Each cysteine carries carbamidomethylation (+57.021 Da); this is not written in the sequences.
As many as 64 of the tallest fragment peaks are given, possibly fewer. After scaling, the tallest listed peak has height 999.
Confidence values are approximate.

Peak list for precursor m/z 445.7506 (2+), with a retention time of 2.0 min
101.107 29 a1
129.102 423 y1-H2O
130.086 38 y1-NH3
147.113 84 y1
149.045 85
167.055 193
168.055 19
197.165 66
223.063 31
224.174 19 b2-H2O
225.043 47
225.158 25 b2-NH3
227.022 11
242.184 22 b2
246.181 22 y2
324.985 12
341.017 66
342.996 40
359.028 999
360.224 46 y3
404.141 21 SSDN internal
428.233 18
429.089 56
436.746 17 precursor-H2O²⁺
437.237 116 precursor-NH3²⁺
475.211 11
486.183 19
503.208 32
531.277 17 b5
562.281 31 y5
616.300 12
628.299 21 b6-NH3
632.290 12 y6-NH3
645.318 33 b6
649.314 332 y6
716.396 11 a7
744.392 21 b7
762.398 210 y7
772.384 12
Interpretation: KLSSDNVK - 99%
Calculated mass: 889.4869 Da
Error: -0.3 ppm
Explained intensity: 47%
Bond coverage: 6 of 7
Observed mass: 889.487 Da
Order taken from the database: S4-D5

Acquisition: Sample: Marchantia polymorpha. Sample conditions: run type: fraction series; material: thallus with rhizoids; pooled conditions: Tak-1, Tak-2, Mpfer-1, Mpmri-1; extract: strong cation exchange fractionation; fraction: SCX fraction 8. Digestion was done with trypsin. Setup: Q Exactive Plus, HCD.